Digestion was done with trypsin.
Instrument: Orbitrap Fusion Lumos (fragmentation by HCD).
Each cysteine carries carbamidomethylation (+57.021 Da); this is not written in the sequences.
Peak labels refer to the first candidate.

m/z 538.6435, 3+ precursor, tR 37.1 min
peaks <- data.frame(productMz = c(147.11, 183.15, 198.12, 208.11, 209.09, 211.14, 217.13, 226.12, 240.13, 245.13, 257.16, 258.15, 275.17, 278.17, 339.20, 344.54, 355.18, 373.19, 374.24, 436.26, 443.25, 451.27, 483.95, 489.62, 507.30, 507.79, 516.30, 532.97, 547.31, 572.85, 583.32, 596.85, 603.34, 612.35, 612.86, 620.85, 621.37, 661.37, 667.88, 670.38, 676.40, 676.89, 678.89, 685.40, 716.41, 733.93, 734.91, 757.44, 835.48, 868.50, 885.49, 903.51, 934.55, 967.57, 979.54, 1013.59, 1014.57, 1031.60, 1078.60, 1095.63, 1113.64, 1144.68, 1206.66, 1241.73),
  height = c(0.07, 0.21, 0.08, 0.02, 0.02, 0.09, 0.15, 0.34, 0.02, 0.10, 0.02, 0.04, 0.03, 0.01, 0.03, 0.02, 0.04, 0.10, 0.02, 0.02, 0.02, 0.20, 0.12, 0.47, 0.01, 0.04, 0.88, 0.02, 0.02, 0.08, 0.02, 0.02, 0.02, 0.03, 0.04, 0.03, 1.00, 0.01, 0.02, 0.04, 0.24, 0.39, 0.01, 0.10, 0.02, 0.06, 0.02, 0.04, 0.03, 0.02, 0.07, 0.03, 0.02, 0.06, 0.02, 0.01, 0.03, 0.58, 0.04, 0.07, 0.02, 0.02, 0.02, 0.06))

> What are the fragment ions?
147.11 is y1 +K | 275.17 is y2 +Q | 374.24 is y3 +V | 835.48 is y7 | 934.55 is y8 +V | 1031.60 is y9 +P | 516.30 is y9^2+ | 1144.68 is y10 +I | 572.85 is y10^2+ | 1241.73 is y11 +P | 621.37 is y11^2+ | 685.40 is y12^2+ +Q | 733.93 is y13^2+ +P | 489.62 is y13^3+ | 245.13 is b2 +FP | 373.19 is b3 +Q | 583.32 is b5 +PI | 547.31 is b10^2+ | 620.85 is b11^2+ +F | 670.38 is b12^2+ +V | 257.16 is y2-H2O | 258.15 is y2-NH3 | 1013.59 is y9-H2O | 1014.57 is y9-NH3 | 507.30 is y9-H2O^2+ | 507.79 is y9-NH3^2+ | 612.86 is y11-NH3^2+ | 676.40 is y12-H2O^2+ | 676.89 is y12-NH3^2+ | 355.18 is b3-H2O | 661.37 is b12-H2O^2+ | 217.13 is a2 | 532.97 is precursor-NH3^3+ | 183.15 is int. PI-CO | 198.12 is int. PQ-CO | 211.14 is int. PI | 226.12 is int. PQ | 339.20 is int. QPI | 436.26 is int. PQPI

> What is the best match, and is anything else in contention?
1. FPQPIPVSRAFVQK, 99%